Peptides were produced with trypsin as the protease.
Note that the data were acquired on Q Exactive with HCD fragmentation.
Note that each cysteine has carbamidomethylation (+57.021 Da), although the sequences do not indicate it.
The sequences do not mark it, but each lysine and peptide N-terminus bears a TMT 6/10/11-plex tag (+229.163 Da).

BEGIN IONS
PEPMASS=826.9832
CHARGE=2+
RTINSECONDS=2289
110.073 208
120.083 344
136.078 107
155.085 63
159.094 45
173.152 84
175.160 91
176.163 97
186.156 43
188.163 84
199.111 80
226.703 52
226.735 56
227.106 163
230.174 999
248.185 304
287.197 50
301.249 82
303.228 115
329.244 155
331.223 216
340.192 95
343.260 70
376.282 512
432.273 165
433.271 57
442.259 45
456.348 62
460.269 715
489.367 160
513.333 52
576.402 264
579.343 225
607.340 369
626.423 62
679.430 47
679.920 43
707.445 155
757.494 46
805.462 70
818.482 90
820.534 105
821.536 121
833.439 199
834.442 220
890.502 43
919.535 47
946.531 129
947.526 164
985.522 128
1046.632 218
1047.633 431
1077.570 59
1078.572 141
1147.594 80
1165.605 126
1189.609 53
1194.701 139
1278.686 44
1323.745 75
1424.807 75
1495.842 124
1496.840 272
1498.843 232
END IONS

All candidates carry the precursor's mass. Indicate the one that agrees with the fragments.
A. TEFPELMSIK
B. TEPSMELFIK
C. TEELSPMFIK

It is A, TEFPELMSIK.

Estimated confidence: 99%
Fragment ions:
- y1, 376.282
- y2, 489.367
- y3, 576.402
- y4, 707.445
- y5, 820.534
- y7, 1046.632
- b1, 331.223
- b2, 460.269
- b3, 607.340
- b5, 833.439
- b6, 946.531
- b7, 1077.570
- b2-H2O, 442.259
- a1, 303.228
- a2, 432.273
- a3, 579.343
- PE-CO internal, 199.111
- PE internal, 227.106
- PEL internal, 340.192
- imm(F), 120.083
- tag ion, 230.174
- a2 iso1, 433.271